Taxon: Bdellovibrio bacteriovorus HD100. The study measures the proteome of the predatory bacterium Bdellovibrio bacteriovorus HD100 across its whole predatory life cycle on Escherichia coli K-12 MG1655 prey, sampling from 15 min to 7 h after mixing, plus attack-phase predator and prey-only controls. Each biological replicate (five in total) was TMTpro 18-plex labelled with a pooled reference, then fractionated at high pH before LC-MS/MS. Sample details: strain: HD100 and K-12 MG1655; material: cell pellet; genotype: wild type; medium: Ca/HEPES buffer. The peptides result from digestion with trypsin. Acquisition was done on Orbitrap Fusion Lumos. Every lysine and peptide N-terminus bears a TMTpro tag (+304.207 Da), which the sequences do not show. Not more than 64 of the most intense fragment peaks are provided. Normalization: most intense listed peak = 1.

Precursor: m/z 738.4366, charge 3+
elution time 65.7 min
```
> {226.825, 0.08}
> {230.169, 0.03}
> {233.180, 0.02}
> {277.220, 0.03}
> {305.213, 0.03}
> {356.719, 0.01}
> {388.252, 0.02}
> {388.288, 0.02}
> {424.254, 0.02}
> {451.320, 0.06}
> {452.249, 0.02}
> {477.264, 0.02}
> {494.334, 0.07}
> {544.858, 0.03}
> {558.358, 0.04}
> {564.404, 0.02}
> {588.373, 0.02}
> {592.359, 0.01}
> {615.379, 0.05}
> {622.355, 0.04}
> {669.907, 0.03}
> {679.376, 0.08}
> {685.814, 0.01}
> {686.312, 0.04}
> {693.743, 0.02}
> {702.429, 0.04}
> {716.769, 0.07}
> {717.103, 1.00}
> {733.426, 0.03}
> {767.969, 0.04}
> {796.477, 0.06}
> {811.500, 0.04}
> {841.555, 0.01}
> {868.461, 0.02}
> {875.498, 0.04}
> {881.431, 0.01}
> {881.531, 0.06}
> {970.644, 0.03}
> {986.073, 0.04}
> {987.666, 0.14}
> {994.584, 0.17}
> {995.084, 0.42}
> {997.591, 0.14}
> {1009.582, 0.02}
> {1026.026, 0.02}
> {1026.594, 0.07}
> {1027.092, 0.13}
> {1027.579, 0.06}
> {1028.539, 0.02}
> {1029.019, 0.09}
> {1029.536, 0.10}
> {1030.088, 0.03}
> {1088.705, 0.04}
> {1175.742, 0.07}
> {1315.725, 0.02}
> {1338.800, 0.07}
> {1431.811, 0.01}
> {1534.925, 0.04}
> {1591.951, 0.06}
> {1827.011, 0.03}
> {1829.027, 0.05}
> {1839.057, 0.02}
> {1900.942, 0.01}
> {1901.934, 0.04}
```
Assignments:
y6	987.666
y6++	494.334
y7 +T	1088.705
y7++	544.858
y8 +S	1175.742
y8++	588.373
y9 +Y	1338.800
y9++	669.907
y11 +PV	1534.925
y11++	767.969
y12 +G	1591.951
y12++	796.477
y14++ +GL	881.531
b1 +M[+15.9949]	452.249
b3 +GL	622.355
b4 +G	679.376
b6 +PV	875.498
y6-NH3	970.644
b3-CH4SO	558.358
b4-CH4SO	615.379
b6-CH4SO	811.500
a1	424.254
prec-CH4SO+++	717.103
cleaved tag	305.213
Best match: M[+15.9949]GLGPVYSTPVALKR
Match confidence: 0.99
Close rivals: none in contention
Modified residues: oxidation on M1; Chemical formula: C88[13C]14H171N21[15N]4O26S; Error: -0.9 ppm; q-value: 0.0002; Protein match: Acetyl-CoA acyltransferase (Bd1835, Q6MM13); Position in protein: 325-339; Organism: Bdellovibrio bacteriovorus; Observed mass: 2212.288 Da; Order not fixed by the main ion series: G2-L3, P5-V6, P10-R15